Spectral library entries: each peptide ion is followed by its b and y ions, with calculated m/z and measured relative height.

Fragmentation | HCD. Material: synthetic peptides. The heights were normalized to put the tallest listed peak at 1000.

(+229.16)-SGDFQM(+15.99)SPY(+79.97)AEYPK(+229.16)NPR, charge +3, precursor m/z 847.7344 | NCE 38
(175.119 140) y1, (272.172 450) y2, (317.202 140) b1, (372.240 10) y4^2+, (374.224 60) b2
(386.215 130) y3, (420.766 430) y5^2+, (489.251 1000) b3, (502.298 510) y6^2+, (566.819 60) y7^2+
(602.338 80) y8^2+, (636.319 270) b4, (743.473 30) y4, (764.378 440) b5, (772.379 440) y10^2+
(815.895 160) y11^2+, (840.525 310) y5, (889.413 20) y12^2+, (911.413 60) b6, (998.445 70) b7
(1003.589 120) y6, (1132.631 60) y7, (1184.042 10) b16^2+, (1203.668 50) y8, (1543.751 60) y10
(1630.783 20) y11

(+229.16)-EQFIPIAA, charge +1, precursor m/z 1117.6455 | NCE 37
(359.213 320) b1, (371.229 30) y4, (487.271 1000) b2, (634.340 1000) b3, (747.424 260) b4
(844.477 30) b5, (957.561 20) b6

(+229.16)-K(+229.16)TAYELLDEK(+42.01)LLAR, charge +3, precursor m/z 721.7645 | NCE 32
(175.119 230) y1, (246.156 110) y2, (294.218 80) b1^2+, (344.742 120) b2^2+, (359.240 100) y3
(380.260 380) b3^2+, (461.792 270) b4^2+, (472.324 100) y4, (526.313 1000) b5^2+, (582.855 860) b6^2+
(587.428 30) b1, (639.397 420) b7^2+, (642.430 190) y5, (696.911 790) b8^2+, (759.513 30) b3
(761.432 220) b9^2+, (771.472 420) y6, (846.485 300) b10^2+, (886.499 370) y7, (903.027 110) b11^2+
(922.576 20) b4, (959.569 50) b12^2+, (995.087 50) b13^2+, (999.583 250) y8, (1051.619 50) b5
(1112.667 180) y9, (1164.703 20) b6, (1241.710 90) y10, (1404.773 80) y11, (1576.858 20) y13

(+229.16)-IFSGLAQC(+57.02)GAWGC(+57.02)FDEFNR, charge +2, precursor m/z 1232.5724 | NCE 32
(175.119 263) y1, (289.162 53) y2, (343.254 947) b1, (436.230 263) y3, (490.323 526) b2
(565.273 1000) y4, (577.355 368) b3, (634.376 368) b4, (680.300 105) y5, (747.460 579) b5
(818.497 421) b6, (827.368 53) y6, (946.556 368) b7, (987.399 53) y7, (1044.420 263) y8
(1106.587 158) b8, (1163.608 105) b9, (1234.645 211) b10, (1358.558 158) y11, (1420.724 105) b11
(1518.589 53) y12

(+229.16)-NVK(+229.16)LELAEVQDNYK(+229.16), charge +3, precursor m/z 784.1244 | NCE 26
(344.213 30) b1, (376.276 270) y1, (400.773 60) b3^2+, (448.737 80) y5^2+, (457.315 60) b4^2+
(498.272 60) y6^2+, (521.837 450) b5^2+, (539.339 140) y2, (578.379 330) b6^2+, (613.897 490) b7^2+
(653.382 460) y3, (678.419 970) b8^2+, (727.953 1000) b9^2+, (768.409 420) y4, (791.982 580) b10^2+
(849.496 500) b11^2+, (896.468 440) y5, (906.517 110) b12^2+, (988.049 40) b13^2+, (995.536 110) y6
(1124.578 70) y7, (1195.616 60) y8

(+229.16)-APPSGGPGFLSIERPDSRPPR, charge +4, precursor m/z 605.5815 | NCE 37
(175.119 30) y1, (301.207 340) b1, (306.682 1000) y5^2+, (327.518 10) y8^3+, (369.224 100) y3
(398.260 60) b2, (490.773 20) y8^2+, (575.313 50) y15^3+, (582.345 30) b4, (594.320 20) y16^3+
(612.358 30) y5, (639.366 30) b5, (655.352 50) y11^2+, (674.689 10) y19^3+, (696.388 100) b6
(707.040 20) y20^3+, (711.894 40) y12^2+, (785.428 20) y13^2+, (813.939 30) y14^2+, (850.462 20) b8
(862.466 10) y15^2+, (904.481 70) b16^2+

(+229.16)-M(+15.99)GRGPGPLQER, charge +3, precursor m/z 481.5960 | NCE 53
(175.119 1000) y1, (304.162 120) y2, (321.682 50) y5^2+, (324.178 20) b4^2+, (350.193 10) y6^2+
(377.206 20) b1, (398.719 70) y7^2+, (401.216 100) b6^2+, (427.230 30) y8^2+, (432.220 210) y3
(434.227 20) b2, (505.281 30) y9^2+, (533.791 160) y10^2+, (545.304 210) y4, (642.357 300) y5
(699.378 350) y6, (796.431 150) y7, (853.453 190) y8, (1066.575 10) y10

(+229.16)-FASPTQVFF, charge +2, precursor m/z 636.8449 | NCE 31
(166.086 60) y1, (313.155 240) y2, (377.239 20) b1, (448.276 70) b2, (535.308 410) b3
(733.408 180) b5, (861.467 1000) b6, (960.535 470) b7, (1107.604 10) b8

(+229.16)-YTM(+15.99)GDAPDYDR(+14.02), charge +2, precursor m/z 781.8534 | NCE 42
(189.135 1000) y1, (304.162 50) y2, (393.234 330) b1, (467.225 660) y3, (494.281 170) b2
(582.252 30) y4, (679.305 100) y5, (750.342 820) y6, (813.365 50) b5, (865.369 20) y7
(884.402 20) b6, (922.390 70) y8

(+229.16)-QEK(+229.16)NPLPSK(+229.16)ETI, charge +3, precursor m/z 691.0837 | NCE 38
(358.229 98) b1, (422.768 157) b3^2+, (452.271 98) y6^2+, (479.790 961) b4^2+, (487.271 98) b2
(528.316 510) b5^2+, (584.858 1000) b6^2+, (676.901 20) b8^2+, (719.450 39) y4, (792.990 39) y10^2+
(806.482 78) y5, (844.529 39) b3, (857.511 39) y11^2+, (903.535 941) y6, (958.572 373) b4
(1016.619 39) y7, (1113.672 118) y8, (1168.709 59) b6, (1227.715 20) y9